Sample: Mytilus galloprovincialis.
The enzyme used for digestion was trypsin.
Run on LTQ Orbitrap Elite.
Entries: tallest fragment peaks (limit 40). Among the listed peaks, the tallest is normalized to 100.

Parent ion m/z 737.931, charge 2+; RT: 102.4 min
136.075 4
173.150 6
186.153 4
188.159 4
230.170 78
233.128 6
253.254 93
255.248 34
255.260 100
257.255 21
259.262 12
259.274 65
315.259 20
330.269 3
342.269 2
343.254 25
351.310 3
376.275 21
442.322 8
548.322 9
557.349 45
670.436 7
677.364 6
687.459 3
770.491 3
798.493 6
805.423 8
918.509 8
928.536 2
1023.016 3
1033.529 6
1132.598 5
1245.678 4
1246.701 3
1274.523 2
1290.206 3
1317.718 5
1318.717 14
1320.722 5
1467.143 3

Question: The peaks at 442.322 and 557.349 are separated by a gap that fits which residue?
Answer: The gap amounts to 115.027; the matching residue is aspartate (D) at residue mass 115.027.

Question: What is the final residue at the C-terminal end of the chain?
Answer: Lysine, written K.

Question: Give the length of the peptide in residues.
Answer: 9 residues in total.

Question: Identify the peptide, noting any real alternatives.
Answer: [+229.1629]-IVDIQEGDK[+229.1629] 99%

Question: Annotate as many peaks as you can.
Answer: 230.170 tag ion, 557.349 b3, 343.254 b1, 376.275 y1, 315.259 a1, 548.322 y3, 442.322 b2, 918.509 y6, 805.423 y5, 670.436 b4, 1033.529 y7, 798.493 b5, 677.364 y4, 1132.598 y8, 770.491 a5

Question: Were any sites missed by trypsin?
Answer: Zero.

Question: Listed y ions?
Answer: y1, y3, y4, y5, y6, y7 and y8.

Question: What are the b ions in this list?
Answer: b1, b2, b3, b4 and b5.

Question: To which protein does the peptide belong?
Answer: Omega-crystallin (MGAL_10B023521, A0A8B6GKQ4), residues 43 to 51 (other genes whose proteins hold it: 1).